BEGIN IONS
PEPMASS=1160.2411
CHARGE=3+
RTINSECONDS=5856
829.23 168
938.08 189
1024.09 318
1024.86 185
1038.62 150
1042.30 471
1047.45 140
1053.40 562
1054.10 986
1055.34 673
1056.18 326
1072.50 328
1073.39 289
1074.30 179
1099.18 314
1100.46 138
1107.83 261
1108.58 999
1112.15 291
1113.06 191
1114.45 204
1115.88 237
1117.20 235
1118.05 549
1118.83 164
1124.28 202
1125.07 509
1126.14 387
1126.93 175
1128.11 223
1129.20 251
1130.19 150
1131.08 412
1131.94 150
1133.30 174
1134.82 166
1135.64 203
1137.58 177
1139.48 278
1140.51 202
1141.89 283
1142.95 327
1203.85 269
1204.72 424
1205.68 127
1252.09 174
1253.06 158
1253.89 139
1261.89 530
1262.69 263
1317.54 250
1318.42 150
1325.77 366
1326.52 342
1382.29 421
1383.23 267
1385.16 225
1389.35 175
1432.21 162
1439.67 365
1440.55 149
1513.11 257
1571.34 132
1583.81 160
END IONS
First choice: [+57.0215]-APNDFNLQDFNVGDYIQAVLDRNLAENISR
Probability: 30%
Other contenders: none of these (70%)
Measured neutral mass: 3477.701 Da
Annotated peaks:
- y16++, 938.08
- y18++ +GD, 1024.09
- y20++ +NV, 1131.08
- y22++ +DF, 1261.89
- y23++ +Q, 1325.77
- y24++ +L, 1382.29
- y25++ +N, 1439.67
- y26++ +F, 1513.11
- y27+++ +D, 1047.45
- b7+, 829.23
- y9+ or b9+, 1072.50

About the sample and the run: The enzyme used for digestion was trypsin. Fragmentation | CID. Fragment masses are of low resolution, good to about 0.5 m/z.